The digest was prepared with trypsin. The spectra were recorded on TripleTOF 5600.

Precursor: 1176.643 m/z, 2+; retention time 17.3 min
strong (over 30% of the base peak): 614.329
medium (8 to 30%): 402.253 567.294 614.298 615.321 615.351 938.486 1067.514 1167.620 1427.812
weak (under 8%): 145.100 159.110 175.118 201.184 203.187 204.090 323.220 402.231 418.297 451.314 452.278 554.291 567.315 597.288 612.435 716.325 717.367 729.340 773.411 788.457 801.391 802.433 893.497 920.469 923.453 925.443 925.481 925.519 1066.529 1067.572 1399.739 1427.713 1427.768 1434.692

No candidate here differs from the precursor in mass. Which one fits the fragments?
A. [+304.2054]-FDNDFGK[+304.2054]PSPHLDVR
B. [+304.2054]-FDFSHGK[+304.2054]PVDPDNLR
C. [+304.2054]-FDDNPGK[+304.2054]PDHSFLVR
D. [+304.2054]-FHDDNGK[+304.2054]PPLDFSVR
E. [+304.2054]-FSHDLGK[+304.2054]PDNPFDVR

Candidate B, [+304.2054]-FDFSHGK[+304.2054]PVDPDNLR.

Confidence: 99%
Annotated peaks: y1 at 175.12, y3 at 402.25, y5 at 614.33, y6 at 729.34, y8 at 925.48, y13++ at 893.50, b1 at 452.28, b2 at 567.32, b5 at 938.49, b7 at 1427.77, y5-NH3 at 597.29, b5-H2O at 920.47, parent-H2O++ at 1167.62